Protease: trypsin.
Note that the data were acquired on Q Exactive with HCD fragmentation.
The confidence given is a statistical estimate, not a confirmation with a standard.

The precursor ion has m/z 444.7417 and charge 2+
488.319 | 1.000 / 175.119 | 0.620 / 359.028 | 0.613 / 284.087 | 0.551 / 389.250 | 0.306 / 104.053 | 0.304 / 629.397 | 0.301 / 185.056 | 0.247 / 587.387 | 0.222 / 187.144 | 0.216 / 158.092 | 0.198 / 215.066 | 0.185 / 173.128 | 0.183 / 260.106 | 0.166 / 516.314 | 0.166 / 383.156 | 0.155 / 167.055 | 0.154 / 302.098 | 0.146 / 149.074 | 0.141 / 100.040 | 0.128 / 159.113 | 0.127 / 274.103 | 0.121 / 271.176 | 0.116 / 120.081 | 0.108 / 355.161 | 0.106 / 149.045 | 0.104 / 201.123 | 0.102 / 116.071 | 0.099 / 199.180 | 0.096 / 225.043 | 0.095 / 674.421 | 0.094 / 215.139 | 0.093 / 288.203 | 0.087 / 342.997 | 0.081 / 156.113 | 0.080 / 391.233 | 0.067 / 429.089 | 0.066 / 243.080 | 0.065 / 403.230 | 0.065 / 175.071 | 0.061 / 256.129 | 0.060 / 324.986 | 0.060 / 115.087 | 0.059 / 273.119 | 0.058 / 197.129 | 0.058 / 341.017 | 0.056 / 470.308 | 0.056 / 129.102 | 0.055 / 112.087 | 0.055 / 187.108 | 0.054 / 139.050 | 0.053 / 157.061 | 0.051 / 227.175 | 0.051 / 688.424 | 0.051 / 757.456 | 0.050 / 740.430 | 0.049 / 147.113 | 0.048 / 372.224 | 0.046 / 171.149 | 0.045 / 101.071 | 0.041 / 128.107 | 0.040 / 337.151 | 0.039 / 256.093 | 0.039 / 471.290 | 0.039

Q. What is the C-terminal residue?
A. It is arginine (R).

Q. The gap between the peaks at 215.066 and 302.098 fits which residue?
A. Observed difference: 87.032. Matching residue: serine (S). Residue mass: 87.032.

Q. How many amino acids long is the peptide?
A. Residues: 8.

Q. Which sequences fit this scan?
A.
- [+42.0106]-GDSVVTIR (0.99)

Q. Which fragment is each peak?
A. 100.040 = b1 | 112.087 = imm. R-NH3 | 158.092 = y1-NH3 | 159.113 = int SV-CO | 173.128 = int VT-CO | 175.119 = y1 | 187.108 = int SV | 187.144 = int TI-CO | 197.129 = int TI-H2O | 201.123 = int VT | 215.066 = b2 | 215.139 = int TI | 271.176 = y2-NH3 | 274.103 = a3 | 284.087 = b3-H2O | 288.203 = y2 | 302.098 = b3 | 372.224 = y3-NH3 | 383.156 = b4-H2O | 389.250 = y3 | 470.308 = y4-H2O | 471.290 = y4-NH3 | 488.319 = y4 | 587.387 = y5 | 674.421 = y6

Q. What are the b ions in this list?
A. b1, b2 and b3.